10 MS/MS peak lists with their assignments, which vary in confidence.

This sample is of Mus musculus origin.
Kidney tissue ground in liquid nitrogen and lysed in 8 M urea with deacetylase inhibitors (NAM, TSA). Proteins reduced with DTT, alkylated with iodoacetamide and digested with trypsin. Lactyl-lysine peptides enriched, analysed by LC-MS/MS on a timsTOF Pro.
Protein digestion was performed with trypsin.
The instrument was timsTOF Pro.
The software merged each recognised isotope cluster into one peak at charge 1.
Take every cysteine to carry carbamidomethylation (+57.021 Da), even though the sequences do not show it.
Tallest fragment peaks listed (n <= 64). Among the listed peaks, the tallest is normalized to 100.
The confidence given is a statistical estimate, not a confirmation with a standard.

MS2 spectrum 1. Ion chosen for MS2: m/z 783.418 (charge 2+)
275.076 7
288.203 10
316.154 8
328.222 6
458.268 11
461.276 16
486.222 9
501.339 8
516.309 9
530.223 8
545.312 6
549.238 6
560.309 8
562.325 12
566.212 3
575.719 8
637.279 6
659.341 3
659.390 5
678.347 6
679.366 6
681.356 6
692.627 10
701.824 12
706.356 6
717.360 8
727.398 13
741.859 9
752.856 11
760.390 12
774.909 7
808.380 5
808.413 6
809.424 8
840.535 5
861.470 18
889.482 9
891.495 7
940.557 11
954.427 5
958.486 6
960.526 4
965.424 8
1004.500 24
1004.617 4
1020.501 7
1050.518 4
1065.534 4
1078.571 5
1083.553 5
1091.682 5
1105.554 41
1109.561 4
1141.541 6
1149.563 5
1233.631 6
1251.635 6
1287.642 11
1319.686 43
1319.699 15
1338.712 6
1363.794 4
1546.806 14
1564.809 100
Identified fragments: 288.20 is y2, 516.31 is y4, 889.48 is y7, 1004.50 is y8, 1105.55 is y9, 1319.69 is y10, 461.28 is b3, 562.33 is b4, 808.38 is b6, 1050.52 is b8, 659.34 is b5-H2O, 774.91 is parent-NH3²⁺
Assignment: VFK[hydroxyisobutyryl]TDMELEVLR
Confidence in the match: 90%
Mods: hydroxyisobutyrylation on K3
Explained intensity: 28%
Species: Mus musculus
Measured neutral mass: 1564.821 Da
Residues whose order the peaks leave open: V1-F2, E7-L8, E9-V10, L11-R12

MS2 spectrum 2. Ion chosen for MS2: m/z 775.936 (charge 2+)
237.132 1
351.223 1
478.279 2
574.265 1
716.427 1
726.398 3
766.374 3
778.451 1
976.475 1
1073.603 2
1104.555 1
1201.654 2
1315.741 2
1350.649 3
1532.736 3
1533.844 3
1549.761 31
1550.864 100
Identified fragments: 716.43 is y5, 1073.60 is y8, 1201.65 is y9, 726.40 is y11²⁺, 237.13 is b2, 478.28 is b4, 1550.86 is parent
Assignment: VHLQTQQEVK[Lactyl]LR
Confidence in the match: 40%
Measured neutral mass: 1549.857 Da

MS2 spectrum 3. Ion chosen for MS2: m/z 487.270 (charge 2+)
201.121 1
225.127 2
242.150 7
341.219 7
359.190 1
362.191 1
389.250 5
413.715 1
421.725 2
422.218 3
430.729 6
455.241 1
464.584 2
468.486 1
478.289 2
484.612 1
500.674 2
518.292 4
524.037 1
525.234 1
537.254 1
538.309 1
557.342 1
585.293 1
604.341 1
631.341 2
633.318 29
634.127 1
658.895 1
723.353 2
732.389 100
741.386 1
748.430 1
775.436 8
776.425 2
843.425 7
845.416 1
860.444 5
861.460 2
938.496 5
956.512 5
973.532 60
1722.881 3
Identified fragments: 389.25 is y2, 518.29 is y3, 633.32 is y4, 732.39 is y5, 860.44 is y6, 430.73 is y6²⁺, 242.15 is b2, 341.22 is b3, 585.29 is b5, 843.43 is y6-NH3, 421.73 is y6-H2O²⁺, 422.22 is y6-NH3²⁺, 225.13 is b2-NH3, 973.53 is parent
Assignment: LQVDEK[hydroxyisobutyryl]R
Confidence in the match: 90%
Mods: hydroxyisobutyrylation on K6
Explained intensity: 81%
Species: Mus musculus
Measured neutral mass: 972.525 Da
Residues whose order the peaks leave open: K6-R7

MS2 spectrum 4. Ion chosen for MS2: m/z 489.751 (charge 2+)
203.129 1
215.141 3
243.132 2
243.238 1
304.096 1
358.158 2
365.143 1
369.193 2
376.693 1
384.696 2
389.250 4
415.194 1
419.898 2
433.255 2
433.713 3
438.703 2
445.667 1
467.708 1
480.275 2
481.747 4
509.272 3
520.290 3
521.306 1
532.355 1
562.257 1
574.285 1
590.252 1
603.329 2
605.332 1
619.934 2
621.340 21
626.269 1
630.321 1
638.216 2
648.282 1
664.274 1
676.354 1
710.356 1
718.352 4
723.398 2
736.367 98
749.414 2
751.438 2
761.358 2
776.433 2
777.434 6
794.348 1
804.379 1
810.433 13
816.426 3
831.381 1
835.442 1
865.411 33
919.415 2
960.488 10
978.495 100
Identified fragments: 389.25 is y2, 520.29 is y3, 621.34 is y4, 736.37 is y5, 865.41 is y6, 243.13 is b2, 358.16 is b3, 590.25 is b5, 804.38 is b6, 603.33 is y4-H2O, 718.35 is y5-H2O, 215.14 is a2, 562.26 is a5, 978.50 is parent
Assignment: LEDTMK[hydroxyisobutyryl]R
Confidence in the match: 90%
Mods: hydroxyisobutyrylation on K6
Explained intensity: 75%
Species: Mus musculus
Measured neutral mass: 977.487 Da
Residues whose order the peaks leave open: none

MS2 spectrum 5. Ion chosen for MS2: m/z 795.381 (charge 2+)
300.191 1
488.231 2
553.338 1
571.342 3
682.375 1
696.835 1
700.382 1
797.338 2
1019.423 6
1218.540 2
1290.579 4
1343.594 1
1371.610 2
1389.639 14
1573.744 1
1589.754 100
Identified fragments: 488.23 is y4, 1019.42 is y9, 1290.58 is y11, 1389.64 is y12, 300.19 is b3, 571.34 is b5, 700.38 is b6, 1371.61 is y12-H2O, 553.34 is b5-H2O, 682.38 is b6-H2O, 1589.75 is parent
Assignment: TVVGK[hydroxyisobutyryl]EEEGSDPEK
Confidence in the match: 40%
Measured neutral mass: 1588.747 Da

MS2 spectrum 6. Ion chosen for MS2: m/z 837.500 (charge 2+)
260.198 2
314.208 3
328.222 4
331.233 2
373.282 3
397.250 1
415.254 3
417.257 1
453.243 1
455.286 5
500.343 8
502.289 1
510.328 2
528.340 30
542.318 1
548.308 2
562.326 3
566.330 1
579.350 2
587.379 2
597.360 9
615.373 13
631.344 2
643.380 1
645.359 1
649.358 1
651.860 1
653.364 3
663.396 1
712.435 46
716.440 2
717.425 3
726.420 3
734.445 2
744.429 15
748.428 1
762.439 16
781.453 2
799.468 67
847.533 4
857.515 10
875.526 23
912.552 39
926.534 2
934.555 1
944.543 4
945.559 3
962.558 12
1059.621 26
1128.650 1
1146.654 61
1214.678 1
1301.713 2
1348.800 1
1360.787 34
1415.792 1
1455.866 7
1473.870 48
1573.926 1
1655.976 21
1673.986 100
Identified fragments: 260.20 is y2, 373.28 is y3, 712.44 is y6, 799.47 is y7, 912.55 is y8, 1146.65 is y10, 1360.79 is y11, 1473.87 is y12, 314.21 is b3, 528.34 is b4, 615.37 is b5, 762.44 is b6, 875.53 is b7, 962.56 is b8, 1301.71 is b11, 781.45 is y7-H2O, 1128.65 is y10-H2O, 1455.87 is y12-H2O, 510.33 is b4-H2O, 597.36 is b5-H2O, 744.43 is b6-H2O, 857.52 is b7-H2O, 944.54 is b8-H2O, 500.34 is a4, 587.38 is a5, 734.45 is a6, 847.53 is a7, 1673.99 is parent, 328.22 is internal LK[hydroxyisobutyryl], 415.25 is internal LK[hydroxyisobutyryl]S, 453.24 is internal PNQI, 562.33 is internal LK[hydroxyisobutyryl]SF, 566.33 is internal PNQIL
Assignment: TVLK[hydroxyisobutyryl]SFLSPNQILK
Confidence in the match: 90%
Mods: hydroxyisobutyrylation on K4
Explained intensity: 86%
Species: Mus musculus
Measured neutral mass: 1672.985 Da
Residues whose order the peaks leave open: T1-V2, P9-Q11, L13-K14

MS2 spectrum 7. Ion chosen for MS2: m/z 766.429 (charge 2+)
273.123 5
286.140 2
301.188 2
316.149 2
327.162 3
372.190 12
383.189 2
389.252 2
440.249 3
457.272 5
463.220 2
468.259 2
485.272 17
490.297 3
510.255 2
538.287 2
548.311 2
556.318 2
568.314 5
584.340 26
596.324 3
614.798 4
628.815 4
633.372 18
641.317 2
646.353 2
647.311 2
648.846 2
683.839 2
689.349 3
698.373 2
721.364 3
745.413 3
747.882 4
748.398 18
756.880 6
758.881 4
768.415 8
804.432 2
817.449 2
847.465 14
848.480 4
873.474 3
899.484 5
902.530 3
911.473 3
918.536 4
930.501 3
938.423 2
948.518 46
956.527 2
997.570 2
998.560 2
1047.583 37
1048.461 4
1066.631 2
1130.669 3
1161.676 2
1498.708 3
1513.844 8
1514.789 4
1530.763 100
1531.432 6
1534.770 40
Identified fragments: 633.37 is y4, 748.40 is y5, 847.47 is y6, 948.52 is y7, 1047.58 is y8, 372.19 is b4, 485.27 is b5, 584.34 is b6, 899.48 is b9, 930.50 is y7-H2O, 316.15 is internal TVD
Assignment: GSQVLVTVDPK[hydroxyisobutyryl]FR
Confidence in the match: 90%
Mods: hydroxyisobutyrylation on K11
Explained intensity: 39%
Species: Mus musculus
Measured neutral mass: 1530.843 Da
Residues whose order the peaks leave open: G1-V4, P10-R13

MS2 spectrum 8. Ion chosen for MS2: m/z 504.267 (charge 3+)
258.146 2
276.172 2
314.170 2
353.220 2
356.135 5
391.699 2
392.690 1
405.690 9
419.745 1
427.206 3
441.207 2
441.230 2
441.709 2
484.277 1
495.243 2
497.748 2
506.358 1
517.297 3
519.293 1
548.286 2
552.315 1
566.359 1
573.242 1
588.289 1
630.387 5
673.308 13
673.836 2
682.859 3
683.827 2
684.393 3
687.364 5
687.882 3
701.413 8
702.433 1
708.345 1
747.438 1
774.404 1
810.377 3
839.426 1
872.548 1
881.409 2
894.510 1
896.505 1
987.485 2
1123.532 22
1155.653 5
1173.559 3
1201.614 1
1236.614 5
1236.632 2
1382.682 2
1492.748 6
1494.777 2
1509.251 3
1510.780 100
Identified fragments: 517.30 is y4, 630.39 is y5, 701.41 is y6, 419.75 is y7²⁺, 1155.65 is y10, 687.36 is y11²⁺, 356.14 is b2, 673.31 is b5, 810.38 is b6, 405.69 is b6²⁺, 881.41 is b7, 441.21 is b7²⁺, 497.75 is b8²⁺, 1123.53 is b9, 1236.61 is b10, 258.15 is y2-NH3, 684.39 is y6-NH3, 673.84 is b11-H2O²⁺, 441.23 is a3, 1510.78 is parent, 314.17 is internal ALE, 484.28 is internal LEIQ
Assignment: HW[Dioxidation]LFGHALEIQK
Confidence in the match: 90%
Mods: dioxidation on W2
Explained intensity: 77%
Species: Mus musculus
Measured neutral mass: 1509.779 Da
Residues whose order the peaks leave open: L3-G5, Q11-K12

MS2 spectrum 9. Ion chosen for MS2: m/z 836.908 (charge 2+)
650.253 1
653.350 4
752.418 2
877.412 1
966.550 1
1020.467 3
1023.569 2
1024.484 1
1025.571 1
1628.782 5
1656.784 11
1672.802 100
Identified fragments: 653.35 is y5, 752.42 is y6, 966.55 is y7, 1023.57 is y8, 1020.47 is b9, 1672.80 is parent
Assignment: DQSDGFGK[hydroxyisobutyryl]VYITEK
Confidence in the match: 40%
Measured neutral mass: 1671.801 Da

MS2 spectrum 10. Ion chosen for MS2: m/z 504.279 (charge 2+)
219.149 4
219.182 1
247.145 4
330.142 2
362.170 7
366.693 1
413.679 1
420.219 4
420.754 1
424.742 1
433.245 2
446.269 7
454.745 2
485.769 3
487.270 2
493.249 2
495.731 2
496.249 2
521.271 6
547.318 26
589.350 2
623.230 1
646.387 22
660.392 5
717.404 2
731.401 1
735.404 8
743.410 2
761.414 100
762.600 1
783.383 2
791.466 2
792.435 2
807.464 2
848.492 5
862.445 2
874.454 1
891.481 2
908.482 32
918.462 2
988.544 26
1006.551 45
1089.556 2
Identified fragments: 446.27 is y3, 547.32 is y4, 646.39 is y5, 761.41 is y6, 908.48 is y7, 454.75 is y7²⁺, 247.15 is b2, 362.17 is b3, 743.41 is y6-H2O, 219.15 is a2
Assignment: VFDVTK[hydroxyisobutyryl]GR
Confidence in the match: 90%
Mods: hydroxyisobutyrylation on K6
Explained intensity: 59%
Species: Mus musculus
Measured neutral mass: 1006.543 Da
Residues whose order the peaks leave open: K6-R8